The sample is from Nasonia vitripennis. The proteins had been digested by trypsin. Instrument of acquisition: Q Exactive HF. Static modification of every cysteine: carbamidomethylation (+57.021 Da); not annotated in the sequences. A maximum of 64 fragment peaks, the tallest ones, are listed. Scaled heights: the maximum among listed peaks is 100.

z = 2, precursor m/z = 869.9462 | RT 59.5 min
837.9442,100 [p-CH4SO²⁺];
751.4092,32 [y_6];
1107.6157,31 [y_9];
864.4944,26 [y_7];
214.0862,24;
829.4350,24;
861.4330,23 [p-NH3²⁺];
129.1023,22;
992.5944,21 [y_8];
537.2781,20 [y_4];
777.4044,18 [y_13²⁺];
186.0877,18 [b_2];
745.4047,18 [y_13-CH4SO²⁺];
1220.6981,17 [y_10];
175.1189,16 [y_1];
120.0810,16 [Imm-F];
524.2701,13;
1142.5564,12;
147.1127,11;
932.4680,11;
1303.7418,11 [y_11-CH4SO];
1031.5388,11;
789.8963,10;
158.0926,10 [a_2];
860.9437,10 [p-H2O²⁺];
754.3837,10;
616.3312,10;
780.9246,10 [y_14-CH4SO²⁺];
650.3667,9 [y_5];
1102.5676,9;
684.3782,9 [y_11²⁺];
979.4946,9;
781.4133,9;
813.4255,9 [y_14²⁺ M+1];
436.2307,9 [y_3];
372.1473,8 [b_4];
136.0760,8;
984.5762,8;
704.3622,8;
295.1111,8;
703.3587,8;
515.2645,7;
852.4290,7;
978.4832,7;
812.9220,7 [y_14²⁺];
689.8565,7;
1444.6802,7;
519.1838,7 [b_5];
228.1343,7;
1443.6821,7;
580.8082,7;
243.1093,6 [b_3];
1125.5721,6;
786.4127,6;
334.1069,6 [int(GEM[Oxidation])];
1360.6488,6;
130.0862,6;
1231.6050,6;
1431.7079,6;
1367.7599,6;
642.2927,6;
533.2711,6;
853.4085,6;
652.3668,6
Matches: {"NAGEM[Oxidation]IDKLTLTFNR": 0.99}
Explained intensity: 58%
Bond coverage: 13 of 14
Protein: ATP synthase subunit gamma (100115633, A0A7M6UG97)
Protein positions: 261-275
Taxon: Nasonia vitripennis
Neutral mass: 1737.878 Da